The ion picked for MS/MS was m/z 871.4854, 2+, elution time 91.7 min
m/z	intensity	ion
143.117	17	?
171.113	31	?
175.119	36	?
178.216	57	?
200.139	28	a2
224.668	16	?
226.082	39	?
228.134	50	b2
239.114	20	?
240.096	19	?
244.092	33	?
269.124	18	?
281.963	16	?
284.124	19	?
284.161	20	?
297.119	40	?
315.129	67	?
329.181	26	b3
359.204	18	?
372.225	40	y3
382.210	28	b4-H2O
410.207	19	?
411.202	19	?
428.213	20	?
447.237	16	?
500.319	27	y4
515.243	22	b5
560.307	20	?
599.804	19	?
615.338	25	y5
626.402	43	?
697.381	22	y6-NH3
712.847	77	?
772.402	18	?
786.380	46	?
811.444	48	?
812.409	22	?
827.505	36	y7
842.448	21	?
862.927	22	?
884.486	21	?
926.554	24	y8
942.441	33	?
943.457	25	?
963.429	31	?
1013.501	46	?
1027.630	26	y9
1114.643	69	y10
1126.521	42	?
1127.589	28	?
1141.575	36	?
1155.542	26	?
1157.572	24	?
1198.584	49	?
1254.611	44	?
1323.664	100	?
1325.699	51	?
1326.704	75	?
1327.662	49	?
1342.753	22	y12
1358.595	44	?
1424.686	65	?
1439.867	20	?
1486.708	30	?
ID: INTADISTVIVDKPQK (prob. 0.99)
Elemental formula: C76H132N20O26
Precursor mass error: -3.4 ppm
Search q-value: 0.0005
Source protein: Long-chain-fatty-acid--CoA ligase 6 (ACSL6, Q9UKU0)
Taxon: Homo sapiens
Observed mass: 1740.956 Da
Cleavage: one end was not made by the enzyme
Order not shown by the fragments: I1-N2, I10-V11, P14-K16

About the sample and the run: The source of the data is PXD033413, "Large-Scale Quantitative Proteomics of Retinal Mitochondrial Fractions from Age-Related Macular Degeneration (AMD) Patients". Species sampled: Homo sapiens. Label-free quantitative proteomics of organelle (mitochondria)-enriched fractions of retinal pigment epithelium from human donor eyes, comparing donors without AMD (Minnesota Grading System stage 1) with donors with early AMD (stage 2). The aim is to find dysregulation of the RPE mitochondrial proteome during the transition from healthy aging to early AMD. Recorded for this sample: material: retinal pigment epithelium, organelle-enriched fraction; clinical group: early AMD (Minnesota Grading System stage 2). The protease here was trypsin. These spectra were measured on Orbitrap Fusion Lumos.